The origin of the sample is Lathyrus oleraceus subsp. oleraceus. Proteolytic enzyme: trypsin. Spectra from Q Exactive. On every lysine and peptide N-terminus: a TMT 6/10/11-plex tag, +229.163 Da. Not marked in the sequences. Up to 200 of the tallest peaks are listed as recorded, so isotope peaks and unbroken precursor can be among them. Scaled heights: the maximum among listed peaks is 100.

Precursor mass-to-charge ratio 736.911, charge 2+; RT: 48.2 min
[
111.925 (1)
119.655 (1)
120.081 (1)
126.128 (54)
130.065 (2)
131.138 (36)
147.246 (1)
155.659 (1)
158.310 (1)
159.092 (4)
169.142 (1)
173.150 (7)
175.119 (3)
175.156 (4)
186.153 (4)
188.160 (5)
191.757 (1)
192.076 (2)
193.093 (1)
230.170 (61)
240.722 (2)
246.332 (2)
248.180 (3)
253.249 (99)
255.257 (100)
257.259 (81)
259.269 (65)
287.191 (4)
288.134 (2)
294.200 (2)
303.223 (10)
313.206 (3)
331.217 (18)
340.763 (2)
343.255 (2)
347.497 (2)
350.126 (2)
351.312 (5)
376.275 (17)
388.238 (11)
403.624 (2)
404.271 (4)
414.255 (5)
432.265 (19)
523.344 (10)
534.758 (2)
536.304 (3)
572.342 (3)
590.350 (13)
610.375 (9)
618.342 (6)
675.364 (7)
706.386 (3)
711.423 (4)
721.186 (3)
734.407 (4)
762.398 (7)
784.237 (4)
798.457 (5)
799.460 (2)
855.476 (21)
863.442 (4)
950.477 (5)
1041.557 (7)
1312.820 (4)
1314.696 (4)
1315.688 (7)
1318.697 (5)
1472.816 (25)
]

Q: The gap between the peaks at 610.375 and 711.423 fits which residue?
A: For a gap of 101.048, the match is threonine (T), with residue mass 101.048.

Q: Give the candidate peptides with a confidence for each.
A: TTWGSTSFK, high

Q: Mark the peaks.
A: 120.08 [imm. F] | 126.13 [reporter ion] | 131.14 [reporter ion] | 159.09 [imm. W] | 230.17 [tag ion] | 303.22 [a1] | 331.22 [b1] | 376.28 [y1] | 404.27 [a2] | 414.26 [b2-18] | 432.27 [b2] | 523.34 [y2] | 590.35 [a3] | 610.38 [y3] | 618.34 [b3] | 675.36 [b4] | 711.42 [y4] | 734.41 [a5] | 762.40 [b5] | 798.46 [y5] | 799.46 [y5+i] | 855.48 [y6] | 863.44 [b6] | 950.48 [b7] | 1041.56 [y7] | 1472.82 [p]

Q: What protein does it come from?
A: Amidase domain-containing protein (KIW84_071051, A0A9D4ZVD8, Pisum sativum), residues 252 to 260.